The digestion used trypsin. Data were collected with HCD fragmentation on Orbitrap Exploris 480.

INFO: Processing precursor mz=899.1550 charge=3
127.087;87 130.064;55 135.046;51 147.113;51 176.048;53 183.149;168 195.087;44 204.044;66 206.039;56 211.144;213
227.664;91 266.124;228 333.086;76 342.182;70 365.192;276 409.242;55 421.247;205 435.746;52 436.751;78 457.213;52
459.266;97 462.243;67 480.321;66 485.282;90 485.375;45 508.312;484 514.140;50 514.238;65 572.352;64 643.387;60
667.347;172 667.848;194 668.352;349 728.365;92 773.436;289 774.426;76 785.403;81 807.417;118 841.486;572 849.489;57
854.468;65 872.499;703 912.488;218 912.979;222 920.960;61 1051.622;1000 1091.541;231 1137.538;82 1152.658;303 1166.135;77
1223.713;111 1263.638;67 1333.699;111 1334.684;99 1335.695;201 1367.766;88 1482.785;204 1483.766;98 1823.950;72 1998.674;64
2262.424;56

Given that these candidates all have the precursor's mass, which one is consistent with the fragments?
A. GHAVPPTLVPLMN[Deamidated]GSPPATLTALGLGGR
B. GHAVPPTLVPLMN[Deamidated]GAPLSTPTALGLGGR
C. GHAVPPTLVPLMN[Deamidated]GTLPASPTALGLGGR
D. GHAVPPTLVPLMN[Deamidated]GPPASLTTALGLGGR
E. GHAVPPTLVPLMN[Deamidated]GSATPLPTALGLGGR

Answer: E, GHAVPPTLVPLMN[Deamidated]GSATPLPTALGLGGR.

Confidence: 98%
Fragment ions: 459.266 -> y(5) | 572.352 -> y(6) +L | 643.387 -> y(7) +A | 841.486 -> y(9) +PT | 421.247 -> y(9)^2 | 1051.622 -> y(11) +PL | 1152.658 -> y(12) +T | 1223.713 -> y(13) +A | 1367.766 -> y(15) +GS | 1482.785 -> y(16) +N[Deamidated] | 807.417 -> y(17)^2 +M | 1823.950 -> y(19) +PL | 912.488 -> y(19)^2 | 1166.135 -> y(24)^2 | 195.087 -> b(2) +GH | 266.124 -> b(3) +A | 365.192 -> b(4) +V | 462.243 -> b(5) +P | 773.436 -> b(8) +PTL | 872.499 -> b(9) +V | 436.751 -> b(9)^2 | 485.282 -> b(10)^2 +P | 728.365 -> b(15)-NH3^2 | 183.149 -> int. PL-CO | 211.144 -> int. PL | 342.182 -> int. PLM | 409.242 -> int. PPTL | 457.213 -> int. PLMN[Deamidated] | 508.312 -> int. PPTLV